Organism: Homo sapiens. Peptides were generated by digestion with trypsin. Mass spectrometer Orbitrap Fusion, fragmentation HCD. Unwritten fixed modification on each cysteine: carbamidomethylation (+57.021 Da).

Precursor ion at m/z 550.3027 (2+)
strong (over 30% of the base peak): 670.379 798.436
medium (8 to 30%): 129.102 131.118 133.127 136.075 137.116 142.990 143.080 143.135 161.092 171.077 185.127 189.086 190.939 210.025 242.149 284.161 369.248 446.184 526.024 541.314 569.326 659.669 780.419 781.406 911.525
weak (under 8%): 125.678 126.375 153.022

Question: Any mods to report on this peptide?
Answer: Reportable modification: yes; a heavy SILAC label on R10.

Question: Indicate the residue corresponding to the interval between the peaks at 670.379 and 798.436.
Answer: The interval measures 128.057 and matches glutamine (Q), residue mass 128.059.

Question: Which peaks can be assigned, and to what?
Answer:
ion	m/z
y1	185.127
y3	369.248
y5	569.326
y6	670.379
y7	798.436
y8	911.525
b2	189.086
y7-H2O	780.419
y7-NH3	781.406
b2-H2O	171.077
b3-H2O	284.161
a2	161.092
int IQ	242.149

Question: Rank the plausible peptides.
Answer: STIQTAEALR[Label:13C(6)15N(4)] (prob. 99%)

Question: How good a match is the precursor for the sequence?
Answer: We calculate m/z 550.3027, so the error is 0.0 ppm.

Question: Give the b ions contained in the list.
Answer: b2.

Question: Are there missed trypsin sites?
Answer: Missed sites: 0.

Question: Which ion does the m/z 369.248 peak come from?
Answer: m/z 369.248 corresponds to y3, i.e. the last 3 residues (ALR), charge 1+.